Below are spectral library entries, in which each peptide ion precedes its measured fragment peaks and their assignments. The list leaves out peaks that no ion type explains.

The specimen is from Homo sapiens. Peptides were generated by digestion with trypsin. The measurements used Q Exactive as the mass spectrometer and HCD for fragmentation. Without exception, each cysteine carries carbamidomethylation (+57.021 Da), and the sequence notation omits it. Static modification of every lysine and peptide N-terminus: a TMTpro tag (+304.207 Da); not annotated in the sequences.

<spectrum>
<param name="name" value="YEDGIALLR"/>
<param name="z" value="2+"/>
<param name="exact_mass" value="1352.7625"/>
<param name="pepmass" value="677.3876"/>
<mz>102.055 112.087 136.076 158.092 175.119 242.150 271.176 288.203 305.214 355.234 468.278 472.324 642.429 712.346 757.457 769.369 854.460 882.452 953.489</mz>
<intensity>6 6 17 13 73 9 18 9 14 5 6 5 100 12 14 24 7 12 16</intensity>
<annotation>"Imm-E" "Imm-R-NH3" "Imm-Y" "y1-NH3" "y1" "int GIA" "y2-NH3" "y2" "whole tag" "int GIAL" "b1" "y4" "y6" "b3" "y7" "b4" "a5" "b5" "b6"</annotation>
</spectrum>
Certainty: near certain, 99%

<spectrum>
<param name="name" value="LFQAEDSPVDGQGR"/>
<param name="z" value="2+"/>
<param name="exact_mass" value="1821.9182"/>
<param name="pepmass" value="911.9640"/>
<mz>101.071 112.087 120.081 158.092 169.134 175.119 185.092 186.087 197.128 215.114 232.140 276.134 305.214 312.156 360.199 390.303 400.193 417.220 418.298 515.220 532.250 537.371 565.367 665.430 693.425 711.341 728.368 764.461 797.392 798.380 815.400 930.429 1008.532 1095.560 1130.507 1258.562 1405.638</mz>
<intensity>5 4 7 7 3 18 5 3 2 5 3 3 21 4 2 19 4 100 30 3 4 2 10 3 8 3 8 4 4 3 55 5 8 3 4 3 7</intensity>
<annotation>"Imm-Q" "Imm-R-NH3" "Imm-F" "y1-NH3" "int PV-CO" "y1" "int SP" "int GQ" "int PV" "y2-NH3" "y2" "int FQ" "whole tag" "int PVD" "y3" "a1" "y4-NH3" "y4" "b1" "y5-NH3" "y5" "a2" "b2" "a3" "b3" "y7-NH3" "y7" "b4" "y8-H2O" "y8-NH3" "y8" "y9" "b6" "b7" "y11" "y12" "y13"</annotation>
</spectrum>
Certainty: near certain, 99%

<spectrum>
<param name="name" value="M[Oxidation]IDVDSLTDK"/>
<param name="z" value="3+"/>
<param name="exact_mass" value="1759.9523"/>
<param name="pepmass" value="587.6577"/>
<mz>173.128 175.071 187.108 187.144 189.087 201.123 203.066 215.103 215.139 217.081 229.118 305.214 330.129 451.320 452.250 501.334 537.339 565.334 566.346 616.362 649.386 667.394 680.360 715.430 779.429 830.457 894.455 917.489 953.491 963.477 981.487</mz>
<intensity>17 4 18 4 4 7 10 16 5 5 18 31 4 86 95 8 8 33 73 62 4 78 100 9 15 27 22 12 3 27 14</intensity>
<annotation>"int SL-CO" "int DS-CO" "int DV-CO" "int LT-CO" "int TD-CO" "int SL" "int DS" "int DV" "int LT" "int TD" "int ID" "whole tag" "int DVD" "y1" "b1" "b2-CH4SO" "a2" "b2" "y2" "b3-CH4SO" "y3-H2O" "y3" "b3" "b4-CH4SO" "b4" "b5-CH4SO" "b5" "b6-CH4SO" "a6" "b6-H2O" "b6"</annotation>
</spectrum>
Certainty: near certain, 99%

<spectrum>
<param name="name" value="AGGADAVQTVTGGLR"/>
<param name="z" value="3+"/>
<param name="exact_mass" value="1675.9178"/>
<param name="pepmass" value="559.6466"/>
<mz>101.071 112.087 158.092 159.076 173.128 175.119 187.071 201.123 212.103 216.098 228.134 230.113 271.176 305.214 311.171 328.197 329.182 345.224 348.256 376.251 385.219 402.246 407.232 433.273 486.267 490.294 503.293 533.336 561.331 602.362 676.358 703.409 719.401 747.395 813.457 814.444 818.469 831.467 846.464 930.538</mz>
<intensity>11 3 8 3 6 18 4 5 10 6 5 3 4 5 4 4 4 3 3 16 7 16 4 9 6 25 34 4 19 22 100 32 7 57 10 12 3 30 10 3</intensity>
<annotation>"Imm-Q" "Imm-R-NH3" "y1-NH3" "int TG" "int TV-CO" "y1" "int AD" "int TV" "int QT-H2O" "int TGG" "int VQ" "int QT" "y2-NH3" "whole tag" "int VQT-H2O" "y3-NH3" "int VQT" "y3" "a1" "b1" "y4-NH3" "y4" "y8-H2O^2" "b2" "y5-NH3" "b3" "y5" "a4" "b4" "y6" "b5" "y7" "a6" "b6" "y8-H2O" "y8-NH3" "a7" "y8" "b7" "y9"</annotation>
</spectrum>
Certainty: near certain, 99%